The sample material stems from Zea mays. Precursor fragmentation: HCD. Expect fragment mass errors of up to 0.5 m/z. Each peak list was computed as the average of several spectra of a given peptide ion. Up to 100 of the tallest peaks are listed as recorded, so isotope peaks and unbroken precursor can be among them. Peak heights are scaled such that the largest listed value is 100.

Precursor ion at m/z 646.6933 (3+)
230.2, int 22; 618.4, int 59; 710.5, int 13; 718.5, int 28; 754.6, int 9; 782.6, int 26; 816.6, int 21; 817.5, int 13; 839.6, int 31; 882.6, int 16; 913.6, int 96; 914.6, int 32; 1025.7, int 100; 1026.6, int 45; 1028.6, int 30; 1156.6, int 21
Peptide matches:
1) RIAVITQGADPVVVAEDGK (prob. 90%)
Modifications: none | Chemical formula: C84H144N24O28 | Explained intensity: 91% | Bond coverage: 7 of 18 | Order not shown by the fragments: R1-Q7, A15-K19
Peak labels: 618.4: y6, 816.6: y8, 913.6: y9, 1028.6: y10, 1156.6: y12, 782.6: b7, 839.6: b8, 1025.7: b10, 710.5: b14(2+), 754.6: a7, 882.6: y18-H2O(2+) or a9, 817.5: y8 13C, 914.6: y9 13C, 1026.6: b10 13C